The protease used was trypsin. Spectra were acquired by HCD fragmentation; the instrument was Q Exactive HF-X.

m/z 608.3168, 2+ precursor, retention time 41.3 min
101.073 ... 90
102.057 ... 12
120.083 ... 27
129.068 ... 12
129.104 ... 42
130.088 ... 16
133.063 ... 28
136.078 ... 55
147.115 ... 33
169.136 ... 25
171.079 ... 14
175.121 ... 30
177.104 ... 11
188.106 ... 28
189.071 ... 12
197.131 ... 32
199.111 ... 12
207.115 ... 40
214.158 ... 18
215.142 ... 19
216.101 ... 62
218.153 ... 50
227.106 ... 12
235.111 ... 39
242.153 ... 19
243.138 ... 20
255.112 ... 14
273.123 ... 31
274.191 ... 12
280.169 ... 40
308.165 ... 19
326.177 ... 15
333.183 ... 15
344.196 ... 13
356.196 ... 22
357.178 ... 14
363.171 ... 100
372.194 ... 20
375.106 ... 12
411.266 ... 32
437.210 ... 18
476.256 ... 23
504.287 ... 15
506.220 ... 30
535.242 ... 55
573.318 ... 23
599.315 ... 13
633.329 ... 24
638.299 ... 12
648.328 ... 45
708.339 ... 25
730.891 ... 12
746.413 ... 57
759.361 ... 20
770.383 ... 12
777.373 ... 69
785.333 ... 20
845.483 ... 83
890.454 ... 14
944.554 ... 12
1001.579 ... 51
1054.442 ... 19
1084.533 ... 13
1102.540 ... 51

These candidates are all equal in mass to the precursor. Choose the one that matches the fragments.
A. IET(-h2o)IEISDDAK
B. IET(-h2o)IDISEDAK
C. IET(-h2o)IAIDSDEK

The answer is A. The number of matched b and y ions is 10 for A, 8 for B and 6 for C.

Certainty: 0.90
Explained peaks:
- y1, 147.115
- y2, 218.153
- y3, 333.183
- y5, 535.242
- y6, 648.328
- y7, 777.373
- y8, 890.454
- y10, 1102.540
- b2, 243.138
- b3, 326.177
- y1-18, 129.104
- y1-17, 130.088
- y7-18, 759.361
- y10-18, 1084.533
- b3-18, 308.165
- a2, 215.142
- prec-18(2+), 599.315
- Imm-E, 102.057